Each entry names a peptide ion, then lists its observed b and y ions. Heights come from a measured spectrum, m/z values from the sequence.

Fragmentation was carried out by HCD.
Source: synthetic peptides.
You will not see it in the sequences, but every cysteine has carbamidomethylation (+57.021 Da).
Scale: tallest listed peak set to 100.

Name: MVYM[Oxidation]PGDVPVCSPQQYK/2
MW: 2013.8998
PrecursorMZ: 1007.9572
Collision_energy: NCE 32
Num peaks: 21
147.113 3 y(1)+
231.116 33 b(2)+
310.176 6 y(2)+
394.180 49 b(3)+
438.235 6 y(3)+
541.215 16 b(4)+
553.769 3 y(9)++
566.293 2 y(4)+
663.346 43 y(5)+
695.289 2 b(6)+
737.853 13 y(13)++
750.378 17 y(6)+
810.316 2 b(7)+
909.384 3 b(8)+
910.409 22 y(7)+
1009.477 5 y(8)+
1106.530 100 y(9)+
1205.598 18 y(10)+
1320.625 5 y(11)+
1377.647 6 y(12)+
1474.699 65 y(13)+

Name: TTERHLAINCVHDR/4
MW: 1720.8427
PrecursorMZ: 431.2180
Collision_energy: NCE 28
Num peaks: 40
175.119 13 y(1)+
203.103 6 b(2)+
209.107 1 b(5)+++
214.106 13 y(3)++
263.640 3 y(4)++
290.146 16 y(2)+
313.156 14 b(5)++
343.656 5 y(5)++
346.189 3 b(9)+++
366.522 2 y(9)+++
369.698 14 b(6)++
399.533 2 b(10)+++
400.677 21 y(6)++
405.217 18 b(7)++
412.208 3 y(10)+++
427.205 100 y(3)+
457.219 23 y(7)++
461.759 10 b(8)++
464.242 10 y(11)+++
478.242 2 b(12)+++
488.246 9 b(4)+
492.738 36 y(8)++
507.256 32 y(12)+++
516.584 1 b(13)+++
518.780 33 b(9)++
526.273 15 y(4)+
540.939 37 y(13)+++
549.280 8 y(9)++
598.796 14 b(10)++
617.809 2 y(10)++
625.305 30 b(5)+
648.330 1 b(11)++
686.304 13 y(5)+
738.389 2 b(6)+
800.347 24 y(6)+
809.426 4 b(7)+
913.431 4 y(7)+
922.510 1 b(8)+
984.468 2 y(8)+
1036.553 1 b(9)+

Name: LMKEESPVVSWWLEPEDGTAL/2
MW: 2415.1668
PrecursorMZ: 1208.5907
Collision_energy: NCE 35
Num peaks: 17
132.102 5 y(1)+
203.139 13 y(2)+
245.132 31 b(2)+
304.187 2 y(3)+
373.227 4 b(3)+
476.235 6 y(5)+
502.269 20 b(4)+
605.278 8 y(6)+
631.312 15 b(5)+
702.330 100 y(7)+
718.344 21 b(6)+
815.397 4 b(7)+
831.373 5 y(8)+
914.465 9 b(8)+
1013.534 12 b(9)+
1100.566 6 b(10)+
1286.645 5 b(11)+

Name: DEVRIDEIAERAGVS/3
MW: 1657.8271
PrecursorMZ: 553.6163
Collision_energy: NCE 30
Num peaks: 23
106.050 31 y(1)+
205.118 4 y(2)+
245.077 17 b(2)+
344.145 2 b(3)+
345.182 3 y(7)++
364.682 3 b(6)++
401.725 2 y(8)++
429.204 9 b(7)++
485.746 2 b(8)++
489.278 11 y(5)+
500.246 5 b(4)+
613.330 10 b(5)+
618.321 41 y(6)+
658.352 5 y(12)++
663.836 7 b(11)++
689.358 100 y(7)+
707.886 31 y(13)++
727.865 50 b(13)++
728.357 53 b(6)+
777.400 48 b(14)++
802.442 11 y(8)+
857.400 93 b(7)+
970.484 12 b(8)+

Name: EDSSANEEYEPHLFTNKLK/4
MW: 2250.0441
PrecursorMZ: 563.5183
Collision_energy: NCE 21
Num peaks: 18
147.113 4 y(1)+
245.077 4 b(2)+
419.141 4 b(4)+
463.922 7 y(11)+++
490.178 8 b(5)+
506.937 3 y(12)+++
549.327 36 y(9)++
587.965 20 y(14)+++
604.221 8 b(6)+
611.644 8 y(15)+++
613.848 12 y(10)++
640.655 3 y(16)+++
669.665 8 y(17)+++
695.380 100 y(11)++
733.263 7 b(7)+
759.901 39 y(12)++
824.422 21 y(13)++
862.306 3 b(8)+

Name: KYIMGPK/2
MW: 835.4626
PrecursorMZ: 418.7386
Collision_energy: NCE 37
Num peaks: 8
147.113 32 y(1)+
244.166 70 y(2)+
292.166 3 b(2)+
301.187 100 y(3)+
432.228 63 y(4)+
545.312 31 y(5)+
593.312 3 b(5)+
708.375 48 y(6)+

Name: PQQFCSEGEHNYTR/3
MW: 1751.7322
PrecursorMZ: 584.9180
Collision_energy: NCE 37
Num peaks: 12
175.119 97 y(1)+
226.119 100 b(2)+
345.670 43 y(5)++
354.177 64 b(3)+
438.702 33 y(7)++
439.230 35 y(3)+
553.273 80 y(4)+
690.332 43 y(5)+
700.288 27 y(11)++
876.396 57 y(7)+
1092.470 66 y(9)+
1252.501 28 y(10)+

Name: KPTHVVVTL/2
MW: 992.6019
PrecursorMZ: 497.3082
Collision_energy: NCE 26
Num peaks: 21
132.102 18 y(1)+
226.155 4 b(2)+
232.634 1 b(4)++
233.150 100 y(2)+
282.169 6 b(5)++
327.203 1 b(3)+
331.703 34 b(6)++
332.218 14 y(3)+
381.237 53 b(7)++
431.286 2 y(4)+
431.761 75 b(8)++
433.261 1 y(8)++
464.262 7 b(4)+
530.355 1 y(5)+
563.330 20 b(5)+
662.398 52 b(6)+
667.414 1 y(6)+
761.467 93 b(7)+
768.461 1 y(7)+
862.515 21 b(8)+
865.514 4 y(8)+

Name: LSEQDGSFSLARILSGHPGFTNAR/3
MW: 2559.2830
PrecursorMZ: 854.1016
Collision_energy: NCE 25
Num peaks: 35
175.119 4 y(1)+
201.123 14 b(2)+
330.166 6 b(3)+
381.698 19 y(7)++
450.228 9 y(8)++
458.225 8 b(4)+
478.738 7 y(9)++
522.255 8 y(10)++
573.251 19 b(5)+
578.797 5 y(11)++
608.315 3 y(5)+
635.339 3 y(12)++
646.318 7 b(12)++
665.337 6 y(6)+
702.859 6 b(13)++
713.389 5 y(13)++
717.305 2 b(7)+
748.908 12 y(14)++
759.402 4 b(14)++
762.389 100 y(7)+
802.918 2 b(15)++
805.450 7 y(15)++
831.428 4 b(16)++
848.966 16 y(16)++
899.958 57 b(17)++
922.500 19 y(17)++
956.470 6 y(9)+
966.016 11 y(18)++
994.527 46 y(19)++
1043.502 14 y(10)+
1052.040 43 y(20)++
1116.069 19 y(21)++
1180.591 15 y(22)++
1224.107 11 y(23)++
1661.849 2 b(16)+

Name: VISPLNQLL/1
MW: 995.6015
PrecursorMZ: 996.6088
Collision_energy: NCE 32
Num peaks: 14
132.102 5 y(1)+
213.160 14 b(2)+
245.186 4 y(2)+
300.192 16 b(3)+
373.245 6 y(3)+
397.245 13 b(4)+
487.287 12 y(4)+
510.329 10 b(5)+
600.372 2 y(5)+
624.372 22 b(6)+
697.424 100 y(6)+
752.430 44 b(7)+
784.456 27 y(7)+
865.514 14 b(8)+

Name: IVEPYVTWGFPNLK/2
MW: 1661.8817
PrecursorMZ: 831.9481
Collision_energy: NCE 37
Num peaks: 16
147.113 4 y(1)+
213.160 41 b(2)+
260.197 12 y(2)+
342.202 4 b(3)+
374.240 7 y(3)+
439.255 1 b(4)+
471.293 100 y(4)+
618.361 11 y(5)+
661.351 1 y(11)++
675.382 24 y(6)+
861.462 14 y(7)+
962.509 18 y(8)+
1061.578 7 y(9)+
1224.641 3 y(10)+
1321.694 5 y(11)+
1450.737 1 y(12)+

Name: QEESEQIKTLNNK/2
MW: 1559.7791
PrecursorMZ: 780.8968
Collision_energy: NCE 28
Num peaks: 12
147.113 35 y(1)+
258.108 70 b(2)+
261.156 28 y(2)+
375.199 28 y(3)+
587.825 25 y(10)++
589.330 80 y(5)+
652.346 35 y(11)++
717.425 100 y(6)+
830.509 75 y(7)+
958.568 76 y(8)+
1174.643 31 y(10)+
1303.685 37 y(11)+

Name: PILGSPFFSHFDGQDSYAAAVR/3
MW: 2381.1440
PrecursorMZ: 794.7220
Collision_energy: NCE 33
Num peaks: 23
175.119 43 y(1)+
211.144 100 b(2)+
274.187 4 y(2)+
324.228 20 b(3)+
345.224 9 y(3)+
381.250 8 b(4)+
416.262 9 y(4)+
468.282 10 b(5)+
565.334 13 b(6)+
650.362 10 y(6)+
718.831 10 y(13)++
737.394 30 y(7)+
835.882 17 y(15)++
852.421 17 y(8)+
946.503 18 b(9)+
957.942 53 y(17)++
1029.969 25 y(19)++
1037.501 27 y(10)+
1086.511 39 y(20)++
1152.528 30 y(11)+
1299.596 32 y(12)+
1436.655 18 y(13)+
1523.687 11 y(14)+

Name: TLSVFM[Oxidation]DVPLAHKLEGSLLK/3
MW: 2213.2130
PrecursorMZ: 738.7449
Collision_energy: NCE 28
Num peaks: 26
147.113 5 y(1)+
187.144 100 y(3)++
215.139 50 b(2)+
260.197 4 y(2)+
302.171 20 b(3)+
401.239 3 b(4)+
444.282 2 y(8)++
512.811 3 y(9)++
517.334 2 y(5)+
548.330 2 y(10)++
646.377 5 y(6)+
653.398 28 y(12)++
702.932 16 y(13)++
759.461 5 y(7)+
760.446 26 y(14)++
810.370 3 b(7)+
833.963 31 y(15)++
887.556 3 y(8)+
907.498 74 y(16)++
921.477 3 b(17)++
957.032 19 y(17)++
1000.548 77 y(18)++
1024.615 5 y(9)+
1034.561 3 b(19)++
1095.652 2 y(10)+
1305.789 16 y(12)+